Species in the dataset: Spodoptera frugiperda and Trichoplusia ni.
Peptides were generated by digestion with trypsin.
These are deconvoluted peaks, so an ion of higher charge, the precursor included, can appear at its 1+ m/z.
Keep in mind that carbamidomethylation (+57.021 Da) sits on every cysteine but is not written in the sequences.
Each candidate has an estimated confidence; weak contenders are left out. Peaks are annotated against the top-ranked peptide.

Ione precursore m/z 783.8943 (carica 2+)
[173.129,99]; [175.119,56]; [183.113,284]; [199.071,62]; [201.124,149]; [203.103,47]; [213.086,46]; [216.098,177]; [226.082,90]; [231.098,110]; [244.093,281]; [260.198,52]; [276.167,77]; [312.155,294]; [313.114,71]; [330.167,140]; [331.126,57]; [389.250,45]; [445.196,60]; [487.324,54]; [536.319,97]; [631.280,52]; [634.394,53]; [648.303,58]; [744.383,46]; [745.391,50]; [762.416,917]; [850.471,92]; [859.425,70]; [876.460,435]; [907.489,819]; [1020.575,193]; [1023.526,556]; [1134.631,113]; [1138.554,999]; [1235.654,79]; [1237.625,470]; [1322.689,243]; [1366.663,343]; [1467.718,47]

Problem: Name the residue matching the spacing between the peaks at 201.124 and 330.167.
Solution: The match is glutamate (E): gap 129.043, residue mass 129.043.

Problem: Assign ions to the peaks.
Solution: 175.119 = y1, 276.167 = y2, 389.250 = y3, 536.319 = y4, 762.416 = y6, 876.460 = y7, 1023.526 = y8, 1138.554 = y9, 1237.625 = y10, 1366.663 = y11, 1467.718 = y12, 201.124 = b2, 330.167 = b3, 745.391 = y6-NH3, 859.425 = y7-NH3, 183.113 = b2-H2O, 312.155 = b3-H2O, 173.129 = a2, 203.103 = internal TE-CO, 213.086 = internal TE-H2O, 231.098 = internal TE, 445.196 = internal TEVD

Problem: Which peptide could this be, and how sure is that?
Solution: VTEVDFNPEFITR (confidence 99%)

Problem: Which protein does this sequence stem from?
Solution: Multifunctional methyltransferase subunit TRM112-like protein (LOC113496439, A0A7E5VTI5, Trichoplusia ni), residues 32 to 44.

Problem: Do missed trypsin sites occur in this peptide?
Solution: Zero missed sites.

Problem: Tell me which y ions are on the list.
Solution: y1, y2, y3, y4, y6, y7, y8, y9, y10, y11 and y12.

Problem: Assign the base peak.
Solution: m/z 1138.554 is due to y9, that is, the last 9 residues (DFNPEFITR), charge 1+.